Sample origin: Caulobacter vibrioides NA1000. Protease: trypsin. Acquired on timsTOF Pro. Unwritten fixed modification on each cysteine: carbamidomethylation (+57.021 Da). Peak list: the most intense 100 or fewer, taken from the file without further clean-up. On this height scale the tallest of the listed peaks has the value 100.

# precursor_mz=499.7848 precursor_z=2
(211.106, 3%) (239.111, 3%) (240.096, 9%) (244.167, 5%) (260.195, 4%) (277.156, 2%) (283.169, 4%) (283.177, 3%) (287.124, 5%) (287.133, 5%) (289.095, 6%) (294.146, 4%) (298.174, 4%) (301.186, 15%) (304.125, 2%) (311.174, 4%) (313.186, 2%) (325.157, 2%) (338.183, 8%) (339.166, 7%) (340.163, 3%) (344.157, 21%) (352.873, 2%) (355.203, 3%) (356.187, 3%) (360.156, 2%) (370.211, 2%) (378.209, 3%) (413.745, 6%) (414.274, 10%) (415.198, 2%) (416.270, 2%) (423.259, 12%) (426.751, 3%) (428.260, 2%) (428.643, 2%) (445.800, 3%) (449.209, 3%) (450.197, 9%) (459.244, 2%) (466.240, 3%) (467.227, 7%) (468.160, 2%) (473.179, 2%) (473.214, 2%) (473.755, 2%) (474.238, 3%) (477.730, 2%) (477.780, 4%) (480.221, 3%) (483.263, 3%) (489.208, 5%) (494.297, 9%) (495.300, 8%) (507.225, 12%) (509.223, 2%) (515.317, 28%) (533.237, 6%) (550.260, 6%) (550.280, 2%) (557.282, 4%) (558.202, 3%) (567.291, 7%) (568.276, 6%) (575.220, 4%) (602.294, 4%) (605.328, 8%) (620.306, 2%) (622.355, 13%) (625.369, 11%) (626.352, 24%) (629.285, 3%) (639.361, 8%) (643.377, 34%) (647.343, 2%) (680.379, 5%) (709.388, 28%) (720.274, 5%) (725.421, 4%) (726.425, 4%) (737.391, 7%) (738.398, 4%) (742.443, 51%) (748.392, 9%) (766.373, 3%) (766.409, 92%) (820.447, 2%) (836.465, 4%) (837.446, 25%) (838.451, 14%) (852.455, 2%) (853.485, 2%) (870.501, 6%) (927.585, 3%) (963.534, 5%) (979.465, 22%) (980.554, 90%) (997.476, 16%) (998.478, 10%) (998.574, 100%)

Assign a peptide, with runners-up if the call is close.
{"QQVQTIGPK": "confident, 99%"}

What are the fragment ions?
239.111 = b2-H2O; 240.096 = b2-NH3; 244.167 = y2; 283.177 = y3-H2O; 301.186 = y3; 313.186 = y6-H2O^2+; 338.183 = b3-H2O; 339.166 = b3-NH3; 414.274 = y4; 426.751 = y8-H2O^2+; 466.240 = b4-H2O; 467.227 = b4-NH3; 515.317 = y5; 567.291 = b5-H2O; 568.276 = b5-NH3; 625.369 = y6-H2O; 626.352 = y6-NH3; 643.377 = y6; 725.421 = y7-NH3; 737.391 = b7-H2O; 738.398 = b7-H2O iso1; 742.443 = y7; 852.455 = b8; 870.501 = y8
Probable second peptide in the scan: CAGSQAYLK (2+), giving 260.195 = y2; 289.095 = b3; 423.259 = y3; 494.297 = y4; 575.220 = b6; 622.355 = y5; 709.388 = y6; 766.409 = y7; 837.446 = y8